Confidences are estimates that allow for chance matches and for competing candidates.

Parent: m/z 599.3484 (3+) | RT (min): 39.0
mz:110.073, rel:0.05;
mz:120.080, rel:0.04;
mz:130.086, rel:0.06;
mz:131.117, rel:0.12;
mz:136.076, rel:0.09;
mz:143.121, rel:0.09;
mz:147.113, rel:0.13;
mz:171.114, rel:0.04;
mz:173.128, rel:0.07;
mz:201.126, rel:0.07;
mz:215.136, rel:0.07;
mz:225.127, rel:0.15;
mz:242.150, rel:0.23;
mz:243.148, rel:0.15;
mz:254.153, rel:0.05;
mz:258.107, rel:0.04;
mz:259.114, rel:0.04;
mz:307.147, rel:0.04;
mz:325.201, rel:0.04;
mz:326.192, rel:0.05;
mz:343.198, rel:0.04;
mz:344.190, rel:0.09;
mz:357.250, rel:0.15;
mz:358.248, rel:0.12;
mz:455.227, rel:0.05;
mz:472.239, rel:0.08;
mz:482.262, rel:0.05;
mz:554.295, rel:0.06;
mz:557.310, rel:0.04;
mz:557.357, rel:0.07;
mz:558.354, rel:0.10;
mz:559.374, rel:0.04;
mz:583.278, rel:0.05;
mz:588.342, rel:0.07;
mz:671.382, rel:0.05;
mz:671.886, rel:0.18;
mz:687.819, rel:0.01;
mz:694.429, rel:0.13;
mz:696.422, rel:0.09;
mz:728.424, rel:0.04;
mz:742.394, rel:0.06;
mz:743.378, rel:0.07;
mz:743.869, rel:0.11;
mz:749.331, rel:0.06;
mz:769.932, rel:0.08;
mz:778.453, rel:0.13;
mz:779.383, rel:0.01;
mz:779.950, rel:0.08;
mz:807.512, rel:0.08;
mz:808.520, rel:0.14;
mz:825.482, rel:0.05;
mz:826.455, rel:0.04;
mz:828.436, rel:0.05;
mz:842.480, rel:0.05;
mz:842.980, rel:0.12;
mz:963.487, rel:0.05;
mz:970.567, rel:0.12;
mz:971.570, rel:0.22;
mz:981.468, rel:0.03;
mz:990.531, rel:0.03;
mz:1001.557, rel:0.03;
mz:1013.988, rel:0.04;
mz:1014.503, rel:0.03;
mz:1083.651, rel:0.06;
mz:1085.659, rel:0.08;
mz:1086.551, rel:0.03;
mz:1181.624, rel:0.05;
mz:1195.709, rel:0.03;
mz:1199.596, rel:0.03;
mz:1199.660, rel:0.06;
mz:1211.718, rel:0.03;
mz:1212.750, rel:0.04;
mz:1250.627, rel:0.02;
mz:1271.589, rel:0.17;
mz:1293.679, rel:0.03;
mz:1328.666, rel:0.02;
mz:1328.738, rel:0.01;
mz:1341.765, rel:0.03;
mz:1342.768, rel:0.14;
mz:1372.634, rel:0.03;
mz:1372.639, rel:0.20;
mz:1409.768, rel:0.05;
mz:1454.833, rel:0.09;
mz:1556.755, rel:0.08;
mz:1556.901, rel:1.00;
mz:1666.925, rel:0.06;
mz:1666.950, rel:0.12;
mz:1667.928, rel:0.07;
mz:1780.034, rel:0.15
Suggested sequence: IQTLEQIYLHSLPIK
Certainty: confident, 99%
Alternatives: none in contention
Chemical formula: C84H138N20O23; Theoretical neutral mass: 1795.0244 Da; Explained intensity: 20%; Backbone bonds with an ion: 10 of 14; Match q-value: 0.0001; Measured neutral mass: 1795.023 Da
Identified fragments: 147.11: y1 | 357.25: y3 | 557.36: y5 | 694.43: y6 | 807.51: y7 | 970.57: y8 | 1083.65: y9 | 1211.72: y10 | 242.15: b2 | 343.20: b3 | 826.46: b7 | 825.48: b14++ | 130.09: y1-NH3 | 225.13: b2-NH3 | 110.07: H immonium | 136.08: Y immonium

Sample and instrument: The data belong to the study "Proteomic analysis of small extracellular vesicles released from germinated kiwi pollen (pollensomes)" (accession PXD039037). Species: Actinidia chinensis. Experimental condition: material: extracellular vesicles from pollen; treatment: germinated pollen; medium: germination medium (10% sucrose, boric acid, calcium nitrate). The peptides come from proteins digested with trypsin. MS/MS acquired on TripleTOF 6600.